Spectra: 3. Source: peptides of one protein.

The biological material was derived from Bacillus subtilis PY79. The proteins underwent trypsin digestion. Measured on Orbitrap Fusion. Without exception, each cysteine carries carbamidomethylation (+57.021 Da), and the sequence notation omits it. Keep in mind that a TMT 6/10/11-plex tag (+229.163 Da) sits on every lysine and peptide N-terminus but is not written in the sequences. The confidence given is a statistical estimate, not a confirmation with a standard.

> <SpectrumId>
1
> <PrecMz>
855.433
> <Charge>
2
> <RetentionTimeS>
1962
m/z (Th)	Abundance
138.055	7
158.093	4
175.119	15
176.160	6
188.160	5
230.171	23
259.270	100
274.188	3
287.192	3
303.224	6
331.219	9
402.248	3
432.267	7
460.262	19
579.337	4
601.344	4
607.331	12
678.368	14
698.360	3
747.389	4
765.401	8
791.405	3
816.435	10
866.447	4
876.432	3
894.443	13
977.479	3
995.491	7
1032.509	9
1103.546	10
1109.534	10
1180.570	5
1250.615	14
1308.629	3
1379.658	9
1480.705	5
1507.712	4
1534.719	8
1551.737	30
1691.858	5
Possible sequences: {"TEFASETNAQQVR": "99%"}
Peak identities: 175.12: y1 +R; 274.19: y2 +V; 402.25: y3 +Q; 601.34: y5 +AQ; 816.44: y7 +TN; 1032.51: y9 +SE; 1103.55: y10 +A; 1250.62: y11 +F; 1379.66: y12 +E; 331.22: b1 +T; 460.26: b2 +E; 607.33: b3 +F; 678.37: b4 +A; 765.40: b5 +S; 894.44: b6 +E; 995.49: b7 +T; 1109.53: b8 +N; 1180.57: b9 +A; 1308.63: b10 +Q; 158.09: y1-NH3; 698.36: y6-NH3; 747.39: b5-H2O; 876.43: b6-H2O; 977.48: b7-H2O; 303.22: a1; 432.27: a2; 579.34: a3; 866.45: a6; 230.17: tag ion

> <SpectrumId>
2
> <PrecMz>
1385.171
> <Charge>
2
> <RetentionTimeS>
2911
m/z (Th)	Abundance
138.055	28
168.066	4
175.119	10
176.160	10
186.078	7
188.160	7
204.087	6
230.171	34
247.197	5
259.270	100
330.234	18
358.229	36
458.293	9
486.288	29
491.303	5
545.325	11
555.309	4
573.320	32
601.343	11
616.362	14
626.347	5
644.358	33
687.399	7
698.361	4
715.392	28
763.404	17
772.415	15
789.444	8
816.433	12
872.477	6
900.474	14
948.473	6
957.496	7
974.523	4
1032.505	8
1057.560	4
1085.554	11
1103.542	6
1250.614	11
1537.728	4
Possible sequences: {"QQSAAGQGQFGTEFASETNAQQVR": "99%"}
Peak identities: 175.12: y1 +R; 601.34: y5; 816.43: y7 +TN; 1032.51: y9 +SE; 1103.54: y10 +A; 1250.61: y11 +F; 1537.73: y14 +GTE; 358.23: b1 +Q; 486.29: b2 +Q; 573.32: b3 +S; 644.36: b4 +A; 715.39: b5 +A; 772.42: b6 +G; 900.47: b7 +Q; 957.50: b8 +G; 1085.55: b9 +Q; 555.31: b3-H2O; 626.35: b4-H2O; 698.36: b5-NH3; 330.23: a1; 458.29: a2; 545.33: a3; 616.36: a4; 687.40: a5; 872.48: a7; 1057.56: a9; 230.17: tag ion

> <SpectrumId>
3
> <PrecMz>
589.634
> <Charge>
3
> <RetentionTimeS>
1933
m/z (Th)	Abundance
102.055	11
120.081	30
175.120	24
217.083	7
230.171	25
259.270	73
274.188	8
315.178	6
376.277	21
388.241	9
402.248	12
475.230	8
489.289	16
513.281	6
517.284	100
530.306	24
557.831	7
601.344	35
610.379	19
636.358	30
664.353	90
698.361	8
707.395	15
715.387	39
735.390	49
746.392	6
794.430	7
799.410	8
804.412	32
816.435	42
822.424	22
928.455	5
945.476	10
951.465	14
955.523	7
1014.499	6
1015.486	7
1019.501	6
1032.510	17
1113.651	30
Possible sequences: {"GTEFASETNAQQVR": "99%"}
Peak identities: 175.12: y1 +R; 274.19: y2 +V; 402.25: y3 +Q; 530.31: y4 +Q; 601.34: y5 +A; 715.39: y6 +N; 816.44: y7 +T; 945.48: y8 +E; 1032.51: y9 +S; 388.24: b2 +GT; 517.28: b3 +E; 664.35: b4 +F; 735.39: b5 +A; 822.42: b6 +S; 951.47: b7 +E; 513.28: y4-NH3; 698.36: y6-NH3; 799.41: y7-NH3; 928.46: y8-NH3; 1014.50: y9-H2O; 1015.49: y9-NH3; 804.41: b6-H2O; 489.29: a3; 636.36: a4; 707.40: a5; 794.43: a6; 217.08: internal SE; 102.06: imm(E); 120.08: imm(F); 230.17: tag ion

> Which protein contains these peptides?
Small, acid-soluble spore protein gamma-type (sspE, P07784).

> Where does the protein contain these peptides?
QQSAAGQGQFGTEFASETNAQQVR (20-43), GTEFASETNAQQVR (30-43), TEFASETNAQQVR (31-43).

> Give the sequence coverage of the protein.
The covered part amounts to 24 of 84 residues (29%).